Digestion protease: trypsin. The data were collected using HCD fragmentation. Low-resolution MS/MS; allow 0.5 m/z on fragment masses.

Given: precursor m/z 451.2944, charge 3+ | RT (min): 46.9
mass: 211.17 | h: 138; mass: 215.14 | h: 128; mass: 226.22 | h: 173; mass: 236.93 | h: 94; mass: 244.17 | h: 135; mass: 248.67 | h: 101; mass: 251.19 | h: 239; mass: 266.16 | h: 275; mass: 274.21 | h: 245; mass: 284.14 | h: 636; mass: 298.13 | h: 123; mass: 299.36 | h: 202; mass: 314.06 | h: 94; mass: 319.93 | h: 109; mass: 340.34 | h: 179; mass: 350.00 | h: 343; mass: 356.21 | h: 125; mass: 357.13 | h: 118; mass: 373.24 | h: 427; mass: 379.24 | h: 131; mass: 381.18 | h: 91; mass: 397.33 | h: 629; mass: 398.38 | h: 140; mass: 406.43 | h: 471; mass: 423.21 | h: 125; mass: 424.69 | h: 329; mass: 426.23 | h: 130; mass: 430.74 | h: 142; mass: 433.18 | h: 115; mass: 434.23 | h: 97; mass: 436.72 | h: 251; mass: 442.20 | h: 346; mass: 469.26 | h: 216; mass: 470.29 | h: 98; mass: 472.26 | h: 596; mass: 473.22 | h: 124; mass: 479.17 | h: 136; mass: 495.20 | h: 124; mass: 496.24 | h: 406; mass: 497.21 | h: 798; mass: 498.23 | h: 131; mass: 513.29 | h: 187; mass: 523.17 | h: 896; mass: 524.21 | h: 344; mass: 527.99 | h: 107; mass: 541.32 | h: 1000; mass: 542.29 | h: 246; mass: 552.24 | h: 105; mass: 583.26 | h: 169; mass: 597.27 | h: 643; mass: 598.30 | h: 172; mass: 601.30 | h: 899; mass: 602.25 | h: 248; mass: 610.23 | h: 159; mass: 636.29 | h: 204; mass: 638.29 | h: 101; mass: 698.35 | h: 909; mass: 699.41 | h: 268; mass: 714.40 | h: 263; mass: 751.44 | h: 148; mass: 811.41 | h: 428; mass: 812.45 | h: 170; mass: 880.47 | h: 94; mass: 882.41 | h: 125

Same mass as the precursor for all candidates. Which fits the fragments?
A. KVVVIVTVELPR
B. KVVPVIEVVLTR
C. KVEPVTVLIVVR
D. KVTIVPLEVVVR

KVTIVPLEVVVR, listed as D. Ion types: b and y; matched: 6 for A, 6 for B, 8 for C and 14 for D.

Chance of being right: 99%
Peak annotations:
- y2, 274.21
- b6++, 319.93
- y3-NH3, 356.21
- y3, 373.24
- y7++, 406.43
- b4, 442.20
- y4, 472.26
- y4 isotope, 473.22
- a5, 513.29
- b5, 541.32
- b5 isotope, 542.29
- y5-H2O, 583.26
- y5, 601.30
- y5 isotope, 602.25
- b6, 638.29
- y6, 714.40
- b7, 751.44
- y7, 811.41
- y7 isotope, 812.45
- b8, 880.47